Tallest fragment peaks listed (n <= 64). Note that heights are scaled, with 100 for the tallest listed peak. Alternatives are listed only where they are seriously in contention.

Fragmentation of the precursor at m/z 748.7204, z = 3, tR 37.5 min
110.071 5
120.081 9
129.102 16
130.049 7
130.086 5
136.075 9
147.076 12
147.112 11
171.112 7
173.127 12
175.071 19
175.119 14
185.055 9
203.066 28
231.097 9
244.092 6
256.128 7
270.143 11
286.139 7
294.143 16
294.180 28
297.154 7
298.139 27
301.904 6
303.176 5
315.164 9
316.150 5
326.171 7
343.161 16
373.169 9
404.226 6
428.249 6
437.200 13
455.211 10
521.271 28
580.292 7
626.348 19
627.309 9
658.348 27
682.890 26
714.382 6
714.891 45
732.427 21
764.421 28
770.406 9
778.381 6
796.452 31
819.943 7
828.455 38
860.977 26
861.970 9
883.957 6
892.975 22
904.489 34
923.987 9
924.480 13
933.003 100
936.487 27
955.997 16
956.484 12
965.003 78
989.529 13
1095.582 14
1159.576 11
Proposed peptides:
* DSLGSEQVIRPGQVNLM[Oxidation]TAGR (prob. 0.99)
Chemical formula: C92H158N30O33S; Calculated mass: 2243.1328 Da; Precursor error: +2.9 ppm; Matched intensity: 68%; Cleavages seen: 13 of 20; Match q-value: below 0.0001; Residues whose order the peaks leave open: D1-S2, P11-V14, N15-M17, A19-G20
Peak labels:
933.00  y18-CH4SO^2
965.00  y18^2
714.89  y13^2
828.46  y15^2
904.49  y17-CH4SO^2
796.45  y15-CH4SO^2
764.42  y14^2
203.07  b2
658.35  y12^2
298.14  b3-H2O
936.49  y17^2
682.89  y13-CH4SO^2
860.98  y16-CH4SO^2
892.98  y16^2
732.43  y14-CH4SO^2
626.35  y12-CH4SO^2
175.07  a2
956.00  y18-H2O^2
1095.58  y11-CH4SO
175.12  y1
956.48  y18-NH3^2
1159.58  y11
373.17  b4
185.06  b2-H2O
171.11  internal LG
580.29  y11^2
819.94  y15-NH3^2
778.38  y7
883.96  y16-H2O^2
404.23  y4
316.15  b3
303.18  y3

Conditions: Digestion was done with trypsin. The instrument was Q Exactive, and the fragmentation method was HCD.